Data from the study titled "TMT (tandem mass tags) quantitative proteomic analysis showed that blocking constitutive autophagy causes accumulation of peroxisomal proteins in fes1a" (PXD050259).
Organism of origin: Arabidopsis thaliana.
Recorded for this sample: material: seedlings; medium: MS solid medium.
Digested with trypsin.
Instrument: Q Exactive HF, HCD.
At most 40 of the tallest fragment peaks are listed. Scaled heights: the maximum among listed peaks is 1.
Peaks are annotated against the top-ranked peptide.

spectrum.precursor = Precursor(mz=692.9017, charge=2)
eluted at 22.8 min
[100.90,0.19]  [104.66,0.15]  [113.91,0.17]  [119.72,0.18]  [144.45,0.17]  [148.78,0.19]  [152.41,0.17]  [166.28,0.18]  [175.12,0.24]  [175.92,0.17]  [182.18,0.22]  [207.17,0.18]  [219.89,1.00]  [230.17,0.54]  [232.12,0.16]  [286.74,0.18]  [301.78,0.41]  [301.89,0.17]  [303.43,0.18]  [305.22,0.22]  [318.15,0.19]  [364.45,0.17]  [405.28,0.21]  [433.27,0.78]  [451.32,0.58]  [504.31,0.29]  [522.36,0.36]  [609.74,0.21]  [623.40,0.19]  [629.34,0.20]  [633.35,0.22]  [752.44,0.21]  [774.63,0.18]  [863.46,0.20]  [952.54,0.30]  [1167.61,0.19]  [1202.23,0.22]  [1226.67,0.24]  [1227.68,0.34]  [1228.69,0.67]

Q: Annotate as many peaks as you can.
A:
ion	m/z
y1 +K[+304.2071]	451.32
y2 +A	522.36
y3 +T	623.40
y4 +E	752.44
y6 +AE	952.54
b1 +[+304.2071]-Q	433.27
b2 +A	504.31
b3 +E	633.35
a1	405.28
tag ion	305.22

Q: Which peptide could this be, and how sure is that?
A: [+304.2071]-QAEETAK[+304.2071] 0.99

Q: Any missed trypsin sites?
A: Missed sites: 0.

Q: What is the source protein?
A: Pyrophosphate--fructose 6-phosphate 1-phosphotransferase subunit beta 1 (PFP-BETA1, Q8W4M5), residues 180 to 186 (not unique: other genes encoding it, 1).

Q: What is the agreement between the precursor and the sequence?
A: The m/z calculates to 692.9000, so the error is +2.4 ppm.